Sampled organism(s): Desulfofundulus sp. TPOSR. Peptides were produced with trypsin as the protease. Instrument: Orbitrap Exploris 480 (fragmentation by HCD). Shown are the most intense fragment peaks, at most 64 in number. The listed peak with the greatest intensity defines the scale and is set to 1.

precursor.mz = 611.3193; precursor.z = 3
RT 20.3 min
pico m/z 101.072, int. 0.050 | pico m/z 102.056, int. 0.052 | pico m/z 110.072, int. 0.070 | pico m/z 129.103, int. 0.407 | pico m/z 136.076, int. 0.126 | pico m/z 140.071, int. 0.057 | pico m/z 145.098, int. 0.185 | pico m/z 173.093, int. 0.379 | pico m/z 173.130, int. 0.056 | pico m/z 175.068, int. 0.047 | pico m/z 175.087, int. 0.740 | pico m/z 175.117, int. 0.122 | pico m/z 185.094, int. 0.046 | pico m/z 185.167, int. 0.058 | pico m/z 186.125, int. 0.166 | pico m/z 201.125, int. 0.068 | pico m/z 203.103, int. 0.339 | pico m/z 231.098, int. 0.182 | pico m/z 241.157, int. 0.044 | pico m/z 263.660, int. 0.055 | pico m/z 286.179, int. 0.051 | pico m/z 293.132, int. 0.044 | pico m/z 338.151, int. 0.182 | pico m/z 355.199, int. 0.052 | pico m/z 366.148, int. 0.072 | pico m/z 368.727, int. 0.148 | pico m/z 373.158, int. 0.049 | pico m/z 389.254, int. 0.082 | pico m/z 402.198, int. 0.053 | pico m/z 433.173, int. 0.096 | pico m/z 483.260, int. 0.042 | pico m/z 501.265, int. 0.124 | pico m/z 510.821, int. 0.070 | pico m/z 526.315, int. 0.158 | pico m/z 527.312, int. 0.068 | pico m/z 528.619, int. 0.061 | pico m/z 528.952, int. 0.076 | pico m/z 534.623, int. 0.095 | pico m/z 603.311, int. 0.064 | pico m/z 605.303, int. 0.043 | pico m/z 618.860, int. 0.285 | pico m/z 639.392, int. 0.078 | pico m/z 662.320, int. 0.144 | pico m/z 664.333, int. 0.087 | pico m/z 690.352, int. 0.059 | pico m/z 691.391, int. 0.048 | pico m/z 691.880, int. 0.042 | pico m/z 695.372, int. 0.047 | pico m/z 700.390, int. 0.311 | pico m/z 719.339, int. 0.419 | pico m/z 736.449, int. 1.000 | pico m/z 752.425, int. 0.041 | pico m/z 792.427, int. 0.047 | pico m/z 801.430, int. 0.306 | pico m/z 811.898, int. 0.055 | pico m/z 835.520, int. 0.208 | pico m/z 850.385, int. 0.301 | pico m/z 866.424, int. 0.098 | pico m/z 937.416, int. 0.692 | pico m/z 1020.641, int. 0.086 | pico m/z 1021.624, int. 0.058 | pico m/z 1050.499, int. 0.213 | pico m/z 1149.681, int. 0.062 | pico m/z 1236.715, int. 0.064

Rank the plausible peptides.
{"TEW(+15.99)YSEGKVPLHTLR": "good, 90%"}

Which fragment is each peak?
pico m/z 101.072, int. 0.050 ? | pico m/z 102.056, int. 0.052 Imm-E | pico m/z 110.072, int. 0.070 Imm-H | pico m/z 129.103, int. 0.407 ? | pico m/z 136.076, int. 0.126 Imm-Y | pico m/z 140.071, int. 0.057 ? | pico m/z 145.098, int. 0.185 ? | pico m/z 173.093, int. 0.379 ? | pico m/z 173.130, int. 0.056 ? | pico m/z 175.068, int. 0.047 ? | pico m/z 175.087, int. 0.740 ? | pico m/z 175.117, int. 0.122 y1 | pico m/z 185.094, int. 0.046 ? | pico m/z 185.167, int. 0.058 ? | pico m/z 186.125, int. 0.166 y3-H2O++ | pico m/z 201.125, int. 0.068 ? | pico m/z 203.103, int. 0.339 a2 | pico m/z 231.098, int. 0.182 b2 | pico m/z 241.157, int. 0.044 ? | pico m/z 263.660, int. 0.055 y4++ | pico m/z 286.179, int. 0.051 ? | pico m/z 293.132, int. 0.044 ? | pico m/z 338.151, int. 0.182 int. W(+15.99)Y-CO | pico m/z 355.199, int. 0.052 ? | pico m/z 366.148, int. 0.072 int. W(+15.99)Y | pico m/z 368.727, int. 0.148 y6++ | pico m/z 373.158, int. 0.049 ? | pico m/z 389.254, int. 0.082 y3 | pico m/z 402.198, int. 0.053 int. SEGK | pico m/z 433.173, int. 0.096 b3 | pico m/z 483.260, int. 0.042 ? | pico m/z 501.265, int. 0.124 ? | pico m/z 510.821, int. 0.070 y9++ | pico m/z 526.315, int. 0.158 y4 | pico m/z 527.312, int. 0.068 ? | pico m/z 528.619, int. 0.061 ? | pico m/z 528.952, int. 0.076 ? | pico m/z 534.623, int. 0.095 y13+++ | pico m/z 603.311, int. 0.064 ? | pico m/z 605.303, int. 0.043 ? | pico m/z 618.860, int. 0.285 y11++ | pico m/z 639.392, int. 0.078 y5 | pico m/z 662.320, int. 0.144 ? | pico m/z 664.333, int. 0.087 ? | pico m/z 690.352, int. 0.059 ? | pico m/z 691.391, int. 0.048 y12-H2O++ | pico m/z 691.880, int. 0.042 y12-NH3++ | pico m/z 695.372, int. 0.047 ? | pico m/z 700.390, int. 0.311 y12++ | pico m/z 719.339, int. 0.419 ? | pico m/z 736.449, int. 1.000 y6 | pico m/z 752.425, int. 0.041 ? | pico m/z 792.427, int. 0.047 y13-H2O++ | pico m/z 801.430, int. 0.306 y13++ | pico m/z 811.898, int. 0.055 ? | pico m/z 835.520, int. 0.208 y7 | pico m/z 850.385, int. 0.301 ? | pico m/z 866.424, int. 0.098 ? | pico m/z 937.416, int. 0.692 ? | pico m/z 1020.641, int. 0.086 y9 | pico m/z 1021.624, int. 0.058 ? | pico m/z 1050.499, int. 0.213 ? | pico m/z 1149.681, int. 0.062 y10 | pico m/z 1236.715, int. 0.064 y11